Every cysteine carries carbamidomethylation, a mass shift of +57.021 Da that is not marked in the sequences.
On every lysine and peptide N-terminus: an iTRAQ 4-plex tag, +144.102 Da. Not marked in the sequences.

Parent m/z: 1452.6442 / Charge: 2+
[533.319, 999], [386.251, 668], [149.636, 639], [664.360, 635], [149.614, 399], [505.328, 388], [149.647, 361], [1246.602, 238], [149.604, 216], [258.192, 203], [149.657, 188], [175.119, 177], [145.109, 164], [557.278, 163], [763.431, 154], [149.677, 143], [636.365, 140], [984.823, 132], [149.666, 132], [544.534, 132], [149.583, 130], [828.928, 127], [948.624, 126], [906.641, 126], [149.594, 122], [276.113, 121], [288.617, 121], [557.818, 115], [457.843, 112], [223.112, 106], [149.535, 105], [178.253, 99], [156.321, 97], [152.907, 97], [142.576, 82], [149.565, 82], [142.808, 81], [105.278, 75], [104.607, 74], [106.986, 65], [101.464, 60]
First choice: LQFMVQGCENM[Oxidation]CPSMNLFSHGTR, high, 90%
Mods: oxidation on M11; Calculated mass: 2903.2767 Da; Share of listed intensity explained: 47%; Bond coverage: 8 of 22; Source protein: Acrosomal protein SP-10 (Acrv1, P50289); Protein positions: 224-246; Measured neutral mass: 2903.274 Da; Stretches of unproven order: Q6-C12, P13-F18, S19-T22
Fragment assignments:
533.319 → b3
386.251 → b2
664.360 → b4
505.328 → a3
1246.602 → y11
258.192 → b1
175.119 → y1
145.109 → whole tag
557.278 → y5
763.431 → b5
636.365 → a4

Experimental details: The origin of the sample is Mus musculus. The sample: material: sperm; itraq mix: Cmtm4 knockout and wild type. The proteins were cleaved with trypsin. The instrument in this experiment was Q Exactive.